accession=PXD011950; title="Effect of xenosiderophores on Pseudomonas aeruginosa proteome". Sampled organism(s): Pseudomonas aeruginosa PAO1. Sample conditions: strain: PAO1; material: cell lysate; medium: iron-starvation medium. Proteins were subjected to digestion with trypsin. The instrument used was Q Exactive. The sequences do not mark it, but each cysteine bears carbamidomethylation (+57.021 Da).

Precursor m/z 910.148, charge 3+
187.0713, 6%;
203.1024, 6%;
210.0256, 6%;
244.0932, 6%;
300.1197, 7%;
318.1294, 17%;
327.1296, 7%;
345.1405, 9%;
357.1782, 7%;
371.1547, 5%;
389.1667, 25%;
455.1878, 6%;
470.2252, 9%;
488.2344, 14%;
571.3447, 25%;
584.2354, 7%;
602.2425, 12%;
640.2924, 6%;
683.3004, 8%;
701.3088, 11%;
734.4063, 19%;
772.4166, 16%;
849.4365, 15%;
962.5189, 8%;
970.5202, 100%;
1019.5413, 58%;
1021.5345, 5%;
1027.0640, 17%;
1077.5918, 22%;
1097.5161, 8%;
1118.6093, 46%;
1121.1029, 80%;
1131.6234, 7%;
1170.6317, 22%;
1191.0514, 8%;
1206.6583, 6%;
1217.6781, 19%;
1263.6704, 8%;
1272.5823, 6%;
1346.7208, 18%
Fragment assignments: {"y10+": 1131.6234, "y13++": 772.4166, "y17++": 970.5202, "y18++": 1027.0640, "y19++": 1077.5918, "y20++": 1121.1029, "y21++": 1170.6317, "y23++": 1263.6704, "b2+": 203.1024, "b3+": 318.1294, "b4+": 389.1667, "b5+": 488.2344, "b3-H2O+": 300.1197, "b4-H2O+": 371.1547, "b5-H2O+": 470.2252}
Suggested sequence: TTDAVSTIPLADRQQPLALSFAQER
Chance of being right: 90%
Bonds covered: 9 of 24
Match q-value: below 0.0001
Protein: Pyoverdine synthetase D (pvdD, Q9I182)
Protein's organism: Pseudomonas aeruginosa
Neutral mass: 2727.422 Da
Probable second peptide in the scan: DAGTQEVVGIDYPDLVK (2+, m/z 909.96): b2+ 187.0713, b3+ 244.0932, b4+ 345.1405, y5+ 571.3447, b6+ 602.2425, b7+ 701.3088, y6+ 734.4063, y7+ 849.4365, y8+ 962.5189, y9+ 1019.5413, y10+ 1118.6093, y11+ 1217.6781, y12+ 1346.7208